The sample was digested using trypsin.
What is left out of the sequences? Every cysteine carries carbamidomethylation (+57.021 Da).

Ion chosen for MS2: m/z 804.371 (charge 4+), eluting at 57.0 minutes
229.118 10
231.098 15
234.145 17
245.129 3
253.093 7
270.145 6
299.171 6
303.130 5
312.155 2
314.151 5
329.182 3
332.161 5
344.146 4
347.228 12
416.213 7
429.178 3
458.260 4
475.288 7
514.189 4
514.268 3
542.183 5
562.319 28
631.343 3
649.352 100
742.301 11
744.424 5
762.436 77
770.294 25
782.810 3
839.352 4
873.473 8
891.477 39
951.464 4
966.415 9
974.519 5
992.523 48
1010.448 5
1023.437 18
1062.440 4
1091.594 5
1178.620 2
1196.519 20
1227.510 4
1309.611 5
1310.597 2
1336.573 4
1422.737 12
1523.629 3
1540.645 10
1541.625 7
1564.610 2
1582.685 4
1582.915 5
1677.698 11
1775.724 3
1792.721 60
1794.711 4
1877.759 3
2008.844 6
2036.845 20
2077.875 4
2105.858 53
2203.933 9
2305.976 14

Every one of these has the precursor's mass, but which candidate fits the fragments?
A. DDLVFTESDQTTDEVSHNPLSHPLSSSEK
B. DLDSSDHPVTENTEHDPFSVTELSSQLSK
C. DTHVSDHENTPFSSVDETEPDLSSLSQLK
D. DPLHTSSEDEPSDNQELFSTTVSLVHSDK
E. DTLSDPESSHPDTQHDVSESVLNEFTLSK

DLDSSDHPVTENTEHDPFSVTELSSQLSK, candidate B. Matched fragment ions of the b and y series: 1 for A, 21 for B, 3 for C, 1 for D and 3 for E.

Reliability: very strong
Fragment matches:
| m/z | ion |
|---|---|
| 649.352 | y6 |
| 762.436 | y7 |
| 1792.721 | b16 |
| 2105.858 | b19-H2O |
| 992.523 | y9 |
| 891.477 | y8 |
| 562.319 | y5 |
| 770.294 | b7 |
| 2036.845 | b18 |
| 234.145 | y2 |
| 231.098 | internal TE |
| 2305.976 | b21-H2O |
| 347.228 | y3 |
| 1422.737 | y13 |
| 1677.698 | b15 |
| 742.301 | a7 |
| 229.118 | b2 |
| 1540.645 | b14 |
| 966.415 | b9 |
| 873.473 | y8-H2O |
| 475.288 | y4 |
| 253.093 | internal DH |
| 416.213 | internal LSSQ |
| 2008.844 | a18 |
| 974.519 | y9-H2O |
| 1091.594 | y10 |
| 744.424 | y7-H2O |
| 314.151 | internal PFS-H2O |
| 303.130 | internal SSQ |
| 332.161 | internal PFS |
| 839.352 | b15(2+) |
| 344.146 | b3 |
| 458.260 | y4-NH3 |
| 1062.440 | b19(2+) |
| 329.182 | internal SQL |
| 631.343 | y6-H2O |
| 245.129 | internal PF |
| 1178.620 | y11 |